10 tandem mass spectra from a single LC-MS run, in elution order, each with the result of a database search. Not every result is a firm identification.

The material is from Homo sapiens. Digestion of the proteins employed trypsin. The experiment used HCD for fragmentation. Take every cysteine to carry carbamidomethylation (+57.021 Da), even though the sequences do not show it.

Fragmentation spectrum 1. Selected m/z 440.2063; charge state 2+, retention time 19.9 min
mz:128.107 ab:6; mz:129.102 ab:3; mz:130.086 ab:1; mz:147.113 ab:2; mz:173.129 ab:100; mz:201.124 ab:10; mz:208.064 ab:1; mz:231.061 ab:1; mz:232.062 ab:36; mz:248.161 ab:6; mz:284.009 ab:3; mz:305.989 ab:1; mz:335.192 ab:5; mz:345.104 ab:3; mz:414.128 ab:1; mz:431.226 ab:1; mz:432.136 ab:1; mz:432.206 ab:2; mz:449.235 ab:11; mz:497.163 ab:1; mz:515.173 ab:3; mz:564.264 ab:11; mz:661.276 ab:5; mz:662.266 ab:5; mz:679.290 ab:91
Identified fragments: 173.129 is a2 | 679.290 is y6 | 449.235 is y4 | 564.264 is y5 | 201.124 is b2 | 248.161 is y2 | 661.276 is y6-H2O | 335.192 is y3 | 662.266 is y6-NH3 | 129.102 is y1-H2O | 345.104 is int DDN | 432.206 is y4-NH3 | 147.113 is y1 | 432.136 is int DDNS | 130.086 is y1-NH3 | 231.061 is int DD | 431.226 is y4-H2O
Proposed peptides:
* SIDDNSTK | 99%
Mods: none | Formula: C34H58N10O17 | Mass error: -0.1 ppm | Protein's organism: Homo sapiens

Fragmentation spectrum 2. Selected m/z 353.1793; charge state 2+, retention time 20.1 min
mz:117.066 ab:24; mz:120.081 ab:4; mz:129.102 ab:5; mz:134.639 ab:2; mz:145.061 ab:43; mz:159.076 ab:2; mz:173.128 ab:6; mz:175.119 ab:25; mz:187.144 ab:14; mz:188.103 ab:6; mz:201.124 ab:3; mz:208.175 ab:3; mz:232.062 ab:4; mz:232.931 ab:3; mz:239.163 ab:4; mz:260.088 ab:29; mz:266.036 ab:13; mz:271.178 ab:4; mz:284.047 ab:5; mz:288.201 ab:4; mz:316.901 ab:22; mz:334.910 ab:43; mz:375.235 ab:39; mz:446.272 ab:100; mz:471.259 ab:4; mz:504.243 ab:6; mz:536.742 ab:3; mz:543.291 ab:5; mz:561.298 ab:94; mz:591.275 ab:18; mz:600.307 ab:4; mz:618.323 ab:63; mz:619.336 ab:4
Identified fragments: 446.272 is y4 | 561.298 is y5 | 618.323 is y6 | 145.061 is b2 | 375.235 is y3 | 260.088 is b3 | 175.119 is y1 | 117.066 is a2 | 173.128 is int SL-CO | 543.291 is y5-H2O | 288.201 is y2 | 600.307 is y6-H2O | 271.178 is y2-NH3 | 201.124 is int SL | 159.076 is int AS
Proposed peptides:
* SGDASLR | 99%
Mods: none | Formula: C27H48N10O12 | Mass error: -1.8 ppm | Protein's organism: Homo sapiens

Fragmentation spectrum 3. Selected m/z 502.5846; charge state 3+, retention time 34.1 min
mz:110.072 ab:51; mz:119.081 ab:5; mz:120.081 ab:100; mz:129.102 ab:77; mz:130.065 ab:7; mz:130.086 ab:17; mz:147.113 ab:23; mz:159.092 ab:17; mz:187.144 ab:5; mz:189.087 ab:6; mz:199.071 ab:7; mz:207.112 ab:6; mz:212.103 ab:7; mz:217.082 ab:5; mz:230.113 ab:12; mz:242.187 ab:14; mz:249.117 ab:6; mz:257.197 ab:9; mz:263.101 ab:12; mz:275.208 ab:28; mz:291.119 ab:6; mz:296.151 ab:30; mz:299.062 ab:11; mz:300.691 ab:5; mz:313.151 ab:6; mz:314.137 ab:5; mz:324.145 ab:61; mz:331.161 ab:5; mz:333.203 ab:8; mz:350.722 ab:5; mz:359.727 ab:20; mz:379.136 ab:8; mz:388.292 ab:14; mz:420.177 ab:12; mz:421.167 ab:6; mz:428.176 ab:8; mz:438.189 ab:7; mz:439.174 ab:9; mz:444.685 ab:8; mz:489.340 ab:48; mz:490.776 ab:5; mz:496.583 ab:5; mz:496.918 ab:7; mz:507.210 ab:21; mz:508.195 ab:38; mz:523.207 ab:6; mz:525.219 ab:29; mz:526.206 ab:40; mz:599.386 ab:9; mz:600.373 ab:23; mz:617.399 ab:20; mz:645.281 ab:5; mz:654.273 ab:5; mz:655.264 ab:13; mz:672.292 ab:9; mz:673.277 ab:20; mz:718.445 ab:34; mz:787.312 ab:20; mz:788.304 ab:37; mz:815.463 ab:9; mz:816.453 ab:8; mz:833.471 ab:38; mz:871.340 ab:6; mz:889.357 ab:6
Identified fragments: 120.081 is imm. F | 129.102 is y1-H2O | 324.145 is b2 | 110.072 is imm. H | 489.340 is y4 | 526.206 is b4 | 508.195 is b4-H2O | 833.471 is y7 | 788.304 is b6 | 718.445 is y6 | 296.151 is a2 | 275.208 is y2 | 147.113 is y1 | 600.373 is y5-NH3 | 673.277 is b5 | 359.727 is y6²⁺ | 617.399 is y5 | 130.086 is y1-NH3 | 159.092 is imm. W | 242.187 is int LK | 388.292 is y3 | 655.264 is b5-H2O | 230.113 is int TQ | 263.101 is int FD | 439.174 is b3 | 599.386 is y5-H2O | 257.197 is y2-H2O | 815.463 is y7-H2O | 816.453 is y7-NH3 | 212.103 is int TQ-H2O | 496.918 is precursor-H2O³⁺ iso1 | 199.071 is int DT-H2O | 189.087 is int DT-CO | 871.340 is b7-H2O | 313.151 is int TQT-H2O | 421.167 is b3-H2O | 889.357 is b7 | 300.691 is y5-NH3²⁺ | 350.722 is y6-H2O²⁺ | 490.776 is y8²⁺ | 331.161 is int TQT | 217.082 is int DT | 496.583 is precursor-H2O³⁺ | 645.281 is a5
Proposed peptides:
* HWN[Deamidated]SFDTQTLKK | 98%
Mods: deamidation on N3 | Formula: C68H100N18O21 | Mass error: +0.6 ppm | Protein's organism: Homo sapiens

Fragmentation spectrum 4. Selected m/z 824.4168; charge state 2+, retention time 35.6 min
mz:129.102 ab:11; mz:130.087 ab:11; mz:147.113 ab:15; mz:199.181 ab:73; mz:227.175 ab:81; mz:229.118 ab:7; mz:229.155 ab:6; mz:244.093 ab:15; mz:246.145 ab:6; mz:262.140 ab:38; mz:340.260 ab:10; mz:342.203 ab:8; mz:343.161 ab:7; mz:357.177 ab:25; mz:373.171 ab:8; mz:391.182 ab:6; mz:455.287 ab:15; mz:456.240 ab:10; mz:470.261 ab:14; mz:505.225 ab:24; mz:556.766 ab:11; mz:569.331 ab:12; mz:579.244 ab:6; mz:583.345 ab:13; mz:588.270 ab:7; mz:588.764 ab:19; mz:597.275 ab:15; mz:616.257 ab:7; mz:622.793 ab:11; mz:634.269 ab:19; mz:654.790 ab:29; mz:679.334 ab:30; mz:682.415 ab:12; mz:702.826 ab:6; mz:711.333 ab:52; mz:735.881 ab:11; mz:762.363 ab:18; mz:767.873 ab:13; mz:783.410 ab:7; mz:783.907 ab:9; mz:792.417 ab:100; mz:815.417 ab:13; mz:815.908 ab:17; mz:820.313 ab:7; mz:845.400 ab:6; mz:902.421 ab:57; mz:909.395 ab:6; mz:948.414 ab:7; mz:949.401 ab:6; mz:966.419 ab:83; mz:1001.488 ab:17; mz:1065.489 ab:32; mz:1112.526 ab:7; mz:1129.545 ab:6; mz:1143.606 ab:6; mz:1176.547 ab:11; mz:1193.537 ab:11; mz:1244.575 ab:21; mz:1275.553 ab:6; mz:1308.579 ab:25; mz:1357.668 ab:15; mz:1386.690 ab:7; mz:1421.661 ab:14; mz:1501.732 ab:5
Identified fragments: 792.417 is precursor-CH4SO²⁺ | 966.419 is y8 | 227.175 is b2 | 199.181 is a2 | 902.421 is y8-CH4SO | 711.333 is y12²⁺ | 262.140 is y2 | 1065.489 is y9 | 679.334 is y12-CH4SO²⁺ | 654.790 is y11²⁺ | 1308.579 is y11 | 357.177 is int LDQ | 505.225 is y4 | 1244.575 is y11-CH4SO | 634.269 is y5 | 588.764 is y10-NH3²⁺ | 762.363 is y6 | 1001.488 is y9-CH4SO | 815.908 is precursor-NH3²⁺ | 147.113 is y1 | 597.275 is y10²⁺ | 455.287 is b4 | 1357.668 is y12-CH4SO | 244.093 is int DQ | 470.261 is int LLDQ | 1421.661 is y12 | 767.873 is y13²⁺ | 815.417 is precursor-H2O²⁺ | 583.345 is b5 | 682.415 is b6 | 622.793 is y11-CH4SO²⁺ | 735.881 is y13-CH4SO²⁺ | 129.102 is y1-H2O | 130.087 is y1-NH3 | 1193.537 is y10 | 340.260 is b3 | 342.203 is int LLD | 373.171 is y3-H2O | 948.414 is y8-H2O | 588.270 is y10-H2O²⁺ | 1386.690 is b12 | 343.161 is int DQV | 229.118 is int LD | 616.257 is y5-H2O | 1129.545 is y10-CH4SO | 702.826 is y12-NH3²⁺ | 1143.606 is b10 | 909.395 is y7 | 949.401 is y8-NH3 | 391.182 is y3 | 845.400 is y7-CH4SO | 1501.732 is b13
Proposed peptides:
* LLLDQVGM[Oxidation]KENEDK | 99%
Mods: oxidation on M8 | Formula: C69H118N18O26S | Mass error: +0.3 ppm | Protein's organism: Homo sapiens

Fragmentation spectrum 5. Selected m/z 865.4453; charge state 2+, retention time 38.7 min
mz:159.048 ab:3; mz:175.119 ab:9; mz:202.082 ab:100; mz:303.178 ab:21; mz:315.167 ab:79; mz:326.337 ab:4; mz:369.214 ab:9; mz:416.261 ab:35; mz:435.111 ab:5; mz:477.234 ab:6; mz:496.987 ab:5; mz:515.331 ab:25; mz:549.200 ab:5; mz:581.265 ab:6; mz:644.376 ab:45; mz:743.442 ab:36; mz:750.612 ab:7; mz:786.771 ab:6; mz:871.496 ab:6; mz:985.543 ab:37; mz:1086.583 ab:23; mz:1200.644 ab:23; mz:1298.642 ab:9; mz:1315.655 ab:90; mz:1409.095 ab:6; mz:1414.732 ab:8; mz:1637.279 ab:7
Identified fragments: 202.082 is b2 | 1315.655 is y11 | 315.167 is b3 | 644.376 is y5 | 985.543 is y8 | 743.442 is y6 | 416.261 is y3 | 515.331 is y4 | 1086.583 is y9 | 1200.644 is y10 | 303.178 is y2 | 1298.642 is y11-NH3 | 175.119 is y1 | 1414.732 is y12 | 871.496 is y7
Proposed peptides:
* SNLVDNTNQVEVLQR isolated at M+1 | 90%
Mods: none | Formula: C71H121N23O27

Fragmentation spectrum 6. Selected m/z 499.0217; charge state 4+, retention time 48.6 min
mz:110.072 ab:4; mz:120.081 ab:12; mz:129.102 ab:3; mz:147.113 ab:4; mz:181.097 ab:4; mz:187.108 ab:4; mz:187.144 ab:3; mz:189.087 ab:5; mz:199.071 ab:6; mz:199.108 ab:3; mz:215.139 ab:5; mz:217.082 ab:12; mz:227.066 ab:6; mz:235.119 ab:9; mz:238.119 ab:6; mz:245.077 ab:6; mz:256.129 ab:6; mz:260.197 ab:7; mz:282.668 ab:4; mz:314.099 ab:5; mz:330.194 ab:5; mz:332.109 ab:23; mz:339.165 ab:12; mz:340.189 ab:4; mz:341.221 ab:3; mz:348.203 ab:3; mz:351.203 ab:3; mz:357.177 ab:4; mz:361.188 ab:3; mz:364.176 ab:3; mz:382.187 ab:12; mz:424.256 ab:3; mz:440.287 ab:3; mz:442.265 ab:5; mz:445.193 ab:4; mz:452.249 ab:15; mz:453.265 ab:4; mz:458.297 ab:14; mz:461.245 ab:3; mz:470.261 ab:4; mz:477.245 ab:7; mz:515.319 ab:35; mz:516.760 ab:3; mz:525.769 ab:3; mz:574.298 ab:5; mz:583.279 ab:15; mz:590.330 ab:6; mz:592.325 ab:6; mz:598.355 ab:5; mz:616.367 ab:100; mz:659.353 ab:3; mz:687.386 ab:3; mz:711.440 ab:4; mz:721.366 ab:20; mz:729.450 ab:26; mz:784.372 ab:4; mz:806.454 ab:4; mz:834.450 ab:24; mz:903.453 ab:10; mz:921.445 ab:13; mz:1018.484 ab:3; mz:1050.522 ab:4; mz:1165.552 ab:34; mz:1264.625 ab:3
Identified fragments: 616.367 is y6 | 515.319 is y5 | 1165.552 is b10 | 729.450 is y7 | 834.450 is b7 | 332.109 is int SED | 721.366 is b6 | 583.279 is b10²⁺ | 458.297 is y4 | 120.081 is imm. F | 217.082 is int SE | 382.187 is b3 | 235.119 is int PH | 260.197 is y2 | 477.245 is int HPIE | 592.325 is b5 | 245.077 is int ED | 227.066 is int ED-H2O | 256.129 is int TGP | 199.071 is int SE-H2O | 238.119 is int TGP-H2O | 215.139 is int IT | 189.087 is int SE-CO | 314.099 is int SED-H2O | 598.355 is y6-H2O | 574.298 is int PHPIE | 340.189 is int PIE | 711.440 is y7-H2O | 181.097 is int PT-H2O | 110.072 is imm. H | 445.193 is int ISED | 806.454 is y15²⁺ | 147.113 is y1 | 1050.522 is b9 | 357.177 is int TGPT | 187.144 is int IT-CO | 687.386 is int PHPIEI | 361.188 is b6²⁺ | 440.287 is y4-H2O | 461.245 is b8²⁺ | 516.760 is b9-H2O²⁺ | 364.176 is b3-H2O | 348.203 is int HPI | 1264.625 is b11 | 129.102 is y1-H2O | 199.108 is int PT | 525.769 is b9²⁺
Proposed peptides:
* FPHPIEISEDVITGPTIK | 99%
Mods: none | Formula: C92H145N21O28 | Mass error: +0.5 ppm | Protein's organism: Homo sapiens

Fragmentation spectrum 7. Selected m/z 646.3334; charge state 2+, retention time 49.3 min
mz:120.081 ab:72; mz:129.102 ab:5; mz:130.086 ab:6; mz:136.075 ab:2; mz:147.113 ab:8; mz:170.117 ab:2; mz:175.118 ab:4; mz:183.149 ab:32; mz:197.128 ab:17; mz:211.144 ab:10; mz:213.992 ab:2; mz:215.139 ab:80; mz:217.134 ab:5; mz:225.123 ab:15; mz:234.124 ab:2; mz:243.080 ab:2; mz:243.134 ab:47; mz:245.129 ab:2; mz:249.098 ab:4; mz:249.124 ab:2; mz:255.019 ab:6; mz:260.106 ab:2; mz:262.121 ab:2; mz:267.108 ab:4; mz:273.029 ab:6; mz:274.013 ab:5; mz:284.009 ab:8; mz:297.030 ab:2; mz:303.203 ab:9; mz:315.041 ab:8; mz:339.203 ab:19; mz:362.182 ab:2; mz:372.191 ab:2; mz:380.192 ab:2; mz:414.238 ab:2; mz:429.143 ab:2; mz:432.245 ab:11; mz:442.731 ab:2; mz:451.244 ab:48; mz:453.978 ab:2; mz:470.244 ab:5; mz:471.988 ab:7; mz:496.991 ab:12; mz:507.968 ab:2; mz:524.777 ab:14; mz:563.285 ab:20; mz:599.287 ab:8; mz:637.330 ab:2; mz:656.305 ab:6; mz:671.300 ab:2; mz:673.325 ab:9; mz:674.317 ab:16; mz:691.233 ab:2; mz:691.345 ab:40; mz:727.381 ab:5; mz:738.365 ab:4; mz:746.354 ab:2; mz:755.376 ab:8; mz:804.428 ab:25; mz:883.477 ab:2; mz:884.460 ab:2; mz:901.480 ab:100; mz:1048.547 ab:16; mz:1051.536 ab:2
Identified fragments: 901.480 is y8 | 215.139 is a2 | 120.081 is imm. F | 451.244 is y8²⁺ | 243.134 is b2 | 691.345 is y6 | 183.149 is int PI-CO | 804.428 is y7 | 563.285 is y5 | 339.203 is int PIQ | 674.317 is y6-NH3 | 1048.547 is y9 | 225.123 is b2-H2O | 524.777 is y9²⁺ | 432.245 is y4 | 211.144 is int PI | 303.203 is y3 | 147.113 is y1 | 599.287 is int PIQME | 130.086 is y1-NH3 | 656.305 is int PIQMEG | 217.134 is int FP-CO | 470.244 is int PIQM | 129.102 is y1-H2O | 260.106 is int QM | 245.129 is int FP | 637.330 is precursor-NH3²⁺ | 372.191 is b3-H2O | 883.477 is y8-H2O | 884.460 is y8-NH3 | 414.238 is y4-H2O | 442.731 is y8-NH3²⁺
Proposed peptides:
* ELFPIQMEGVK isolated at M+1 | 90%
Mods: none | Formula: C59H95N13O17S | Protein's organism: Homo sapiens

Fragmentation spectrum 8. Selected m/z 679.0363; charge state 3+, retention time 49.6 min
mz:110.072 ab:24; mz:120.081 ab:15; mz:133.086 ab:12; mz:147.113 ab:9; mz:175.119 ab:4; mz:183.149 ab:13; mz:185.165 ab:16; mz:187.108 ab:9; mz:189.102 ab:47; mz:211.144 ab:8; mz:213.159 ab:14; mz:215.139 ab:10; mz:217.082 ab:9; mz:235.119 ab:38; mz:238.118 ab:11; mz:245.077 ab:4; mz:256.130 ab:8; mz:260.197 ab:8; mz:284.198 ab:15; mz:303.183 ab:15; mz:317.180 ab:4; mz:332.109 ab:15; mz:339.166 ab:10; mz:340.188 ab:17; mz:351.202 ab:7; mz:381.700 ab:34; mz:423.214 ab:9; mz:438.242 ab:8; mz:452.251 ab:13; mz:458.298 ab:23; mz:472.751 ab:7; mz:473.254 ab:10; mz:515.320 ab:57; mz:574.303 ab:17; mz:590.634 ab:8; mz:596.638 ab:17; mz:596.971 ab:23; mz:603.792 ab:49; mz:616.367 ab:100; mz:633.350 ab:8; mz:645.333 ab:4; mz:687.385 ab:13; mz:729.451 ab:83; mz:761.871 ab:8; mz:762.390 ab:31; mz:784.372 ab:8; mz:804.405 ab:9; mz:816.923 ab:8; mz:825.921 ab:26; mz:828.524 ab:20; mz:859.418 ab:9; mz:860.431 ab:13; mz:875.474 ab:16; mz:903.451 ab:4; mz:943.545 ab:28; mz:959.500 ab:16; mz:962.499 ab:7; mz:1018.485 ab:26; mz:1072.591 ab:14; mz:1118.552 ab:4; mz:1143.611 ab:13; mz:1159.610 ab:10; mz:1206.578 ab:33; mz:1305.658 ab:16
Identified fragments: 616.367 is y6 | 729.451 is y7 | 515.320 is y5 | 943.545 is y9 | 110.072 is imm. H | 458.298 is y4 | 828.524 is y8 | 574.303 is int PHPIE | 340.188 is int PIE | 120.081 is imm. F | 332.109 is int SED | 1072.591 is y10 | 687.385 is int PHPIEI | 238.118 is int TGP-H2O | 147.113 is y1 | 260.197 is y2 | 256.130 is int TGP
Proposed peptides:
* [Acetyl]-FPHPIEISEDVITGPTIK | 90%
Mods: acetylation on the N-terminus | Formula: C94H147N21O29 | Mass error: +9.7 ppm | Protein's organism: Homo sapiens

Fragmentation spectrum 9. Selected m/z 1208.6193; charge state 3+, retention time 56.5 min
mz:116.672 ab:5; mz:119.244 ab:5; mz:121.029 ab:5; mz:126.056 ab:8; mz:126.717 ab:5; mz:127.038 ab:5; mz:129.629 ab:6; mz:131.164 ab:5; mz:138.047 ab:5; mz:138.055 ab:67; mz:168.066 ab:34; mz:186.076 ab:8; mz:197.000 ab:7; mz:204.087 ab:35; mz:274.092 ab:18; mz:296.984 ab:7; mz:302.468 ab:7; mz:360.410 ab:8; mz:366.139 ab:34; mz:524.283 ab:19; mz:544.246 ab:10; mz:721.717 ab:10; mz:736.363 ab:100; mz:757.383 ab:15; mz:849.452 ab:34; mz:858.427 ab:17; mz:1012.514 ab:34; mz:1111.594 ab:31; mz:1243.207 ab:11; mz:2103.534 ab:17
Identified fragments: 736.363 is y6 | 1012.514 is y8 | 849.452 is y7 | 1111.594 is y9 | 524.283 is y4 | 858.427 is b8 | 757.383 is b7
Proposed peptides:
* SDRIDAVTPTLGSSNNQLNSSLLQVYIPDYSVR isolated at M+1 | 60%

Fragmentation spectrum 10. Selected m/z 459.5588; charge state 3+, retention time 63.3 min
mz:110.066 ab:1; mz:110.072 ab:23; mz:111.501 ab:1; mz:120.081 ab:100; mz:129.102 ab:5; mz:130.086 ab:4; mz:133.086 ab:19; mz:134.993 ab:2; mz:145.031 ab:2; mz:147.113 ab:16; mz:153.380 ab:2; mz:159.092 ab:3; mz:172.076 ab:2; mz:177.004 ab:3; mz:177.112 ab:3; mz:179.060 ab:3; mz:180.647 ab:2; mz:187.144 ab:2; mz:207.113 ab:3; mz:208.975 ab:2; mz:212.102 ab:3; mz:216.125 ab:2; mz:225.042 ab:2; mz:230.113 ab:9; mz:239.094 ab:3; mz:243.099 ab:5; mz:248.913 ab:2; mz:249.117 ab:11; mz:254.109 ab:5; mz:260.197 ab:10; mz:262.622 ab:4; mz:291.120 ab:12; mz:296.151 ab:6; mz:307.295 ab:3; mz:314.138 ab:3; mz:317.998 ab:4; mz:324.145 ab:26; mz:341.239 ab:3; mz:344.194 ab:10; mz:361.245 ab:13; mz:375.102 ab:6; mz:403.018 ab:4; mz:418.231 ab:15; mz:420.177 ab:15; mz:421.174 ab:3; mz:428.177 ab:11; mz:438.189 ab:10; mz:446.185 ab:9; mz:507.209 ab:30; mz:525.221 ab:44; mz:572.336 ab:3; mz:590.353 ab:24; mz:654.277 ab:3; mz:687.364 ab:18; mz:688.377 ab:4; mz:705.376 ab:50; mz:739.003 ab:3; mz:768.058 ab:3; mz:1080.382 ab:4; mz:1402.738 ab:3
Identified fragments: 120.081 is imm. F | 705.376 is y6 | 525.221 is b4 | 507.209 is b4-H2O | 324.145 is b2 | 590.353 is y5 | 110.072 is imm. H | 687.364 is y6-H2O | 147.113 is y1 | 420.177 is b3-H2O | 361.245 is y3 | 438.189 is b3 | 260.197 is y2 | 230.113 is int TQ | 446.185 is int DTQT | 296.151 is a2 | 129.102 is y1-H2O | 254.109 is b4-H2O²⁺ | 130.086 is y1-NH3 | 654.277 is b5-H2O | 572.336 is y5-H2O | 212.102 is int TQ-H2O | 159.092 is imm. W
Proposed peptides:
* HWNSFDTQTLK | 99%
Mods: none | Formula: C62H89N17O19 | Mass error: +1.8 ppm | Protein's organism: Homo sapiens